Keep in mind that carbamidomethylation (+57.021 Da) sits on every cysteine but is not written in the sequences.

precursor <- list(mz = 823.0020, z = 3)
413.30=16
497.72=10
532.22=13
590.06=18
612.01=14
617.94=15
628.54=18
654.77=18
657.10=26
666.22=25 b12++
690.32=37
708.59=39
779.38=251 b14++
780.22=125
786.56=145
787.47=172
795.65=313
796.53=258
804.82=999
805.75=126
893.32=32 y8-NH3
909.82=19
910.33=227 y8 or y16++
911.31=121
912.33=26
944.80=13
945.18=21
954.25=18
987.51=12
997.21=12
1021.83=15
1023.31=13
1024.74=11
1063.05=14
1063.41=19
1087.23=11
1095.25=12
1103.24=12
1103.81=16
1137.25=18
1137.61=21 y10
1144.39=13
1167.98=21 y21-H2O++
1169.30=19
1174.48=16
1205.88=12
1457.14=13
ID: NNNSMSSHNDNDNIGNSNYNNK, probability 90%
Mods: none; Elemental formula: C94H143N35O42S; Explained intensity: 17%; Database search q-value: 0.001; From protein: Pumilio homology domain family member 4 (PUF4, P25339); Observed mass: 2465.984 Da

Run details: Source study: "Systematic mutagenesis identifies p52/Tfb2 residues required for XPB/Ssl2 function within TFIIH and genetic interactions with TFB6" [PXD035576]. The sample derives from Saccharomyces cerevisiae. Experimental condition: material: Rad3-protein A immunoprecipitate (TFIIH) from whole-cell extract; medium: CSM minus leucine; extract: IgG pull-down, TEV elution, trypsin digest. Protease used: trypsin. Data were collected on Orbitrap Eclipse. Expect fragment mass errors of up to 0.5 m/z.